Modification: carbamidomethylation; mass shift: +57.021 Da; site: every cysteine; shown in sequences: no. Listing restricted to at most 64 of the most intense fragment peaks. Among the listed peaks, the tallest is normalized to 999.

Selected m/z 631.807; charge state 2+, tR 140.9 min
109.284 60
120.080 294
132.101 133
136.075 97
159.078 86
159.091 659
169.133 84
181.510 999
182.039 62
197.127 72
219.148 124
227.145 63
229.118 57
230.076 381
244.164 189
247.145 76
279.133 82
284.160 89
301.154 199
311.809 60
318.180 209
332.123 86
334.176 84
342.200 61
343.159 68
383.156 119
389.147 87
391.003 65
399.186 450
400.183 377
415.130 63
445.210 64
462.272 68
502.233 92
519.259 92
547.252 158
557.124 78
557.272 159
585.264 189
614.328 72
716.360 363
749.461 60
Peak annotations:
132.101 y_1 +L
318.180 y_2 +W
716.360 y_6
230.076 b_2 +DN
343.159 b_3 +L
400.183 b_4 +G
547.252 b_5 +F
502.233 y_4-H2O
383.156 b_4-NH3
169.133 internal-PV-CO
197.127 internal-PV
284.160 internal-PVS
389.147 internal-SDW
399.186 internal-PVSD
585.264 internal-PVSDW
120.080 Imm-F
159.091 Imm-W
Assignment: DNLGFPVSDWL, probability 0.99
Elemental formula: C59H83N13O18 | Theoretical neutral mass: 1261.5979 Da | Intensity explained: 55% | Bond coverage: 6 of 10 | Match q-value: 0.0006 | Protein: CAAX prenyl protease 1 homolog (ZMPSTE24, O75844) | Location: 441-451 | Taxon: Homo sapiens | Precursor neutral mass: 1261.599 Da | Termini: one end was not made by the enzyme

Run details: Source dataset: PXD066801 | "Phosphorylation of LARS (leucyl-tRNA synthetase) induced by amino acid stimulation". This one is from Homo sapiens. Sample conditions: strain: HEK293T; material: cells; genotype: overexpression of FLAG-tagged LARS; extract: anti-FLAG affinity purification, in-gel digest of LARS band. enzyme=trypsin. Analysis was carried out on Orbitrap Eclipse.